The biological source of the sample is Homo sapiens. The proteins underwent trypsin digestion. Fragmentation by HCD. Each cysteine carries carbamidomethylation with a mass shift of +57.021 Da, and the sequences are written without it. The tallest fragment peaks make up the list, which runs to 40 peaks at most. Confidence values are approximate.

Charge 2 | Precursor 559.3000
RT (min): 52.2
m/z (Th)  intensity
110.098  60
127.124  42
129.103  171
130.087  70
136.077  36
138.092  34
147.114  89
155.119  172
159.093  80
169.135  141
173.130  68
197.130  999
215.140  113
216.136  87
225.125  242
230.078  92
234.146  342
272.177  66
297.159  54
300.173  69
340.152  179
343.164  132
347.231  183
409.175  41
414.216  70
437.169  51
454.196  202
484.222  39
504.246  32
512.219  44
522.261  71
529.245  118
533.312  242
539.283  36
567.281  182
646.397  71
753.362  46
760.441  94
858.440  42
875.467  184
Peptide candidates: {"[Acetyl]-SLDNIWISK": "very high, 99%"}
PTMs: acetylation on the N-terminus; Molecular formula: C51H80N12O16; Intensity explained: 62%; Protein match: Endonuclease/exonuclease/phosphatase family domain-containing protein 1 (EEPD1, Q7L9B9); Organism: Homo sapiens; Precursor neutral mass: 1116.585 Da; Stretches of unproven order: S1-L2
Assignments: y1-18 = 129.103, y1-17 = 130.087, y1 = 147.114, immonium W = 159.093, a2 = 215.140, y2-18 = 216.136, b2-18 = 225.125, internal-DN = 230.078, y2 = 234.146, internal-IW-28 = 272.177, internal-IW = 300.173, b3-18 = 340.152, internal-LDN = 343.164, y3 = 347.231, internal-NIW = 414.216, b4-18 = 454.196, internal-DNIW = 529.245, y4 = 533.312, b5-18 = 567.281, y5 = 646.397, b6-18 = 753.362, y6 = 760.441, y7-17 = 858.440, y7 = 875.467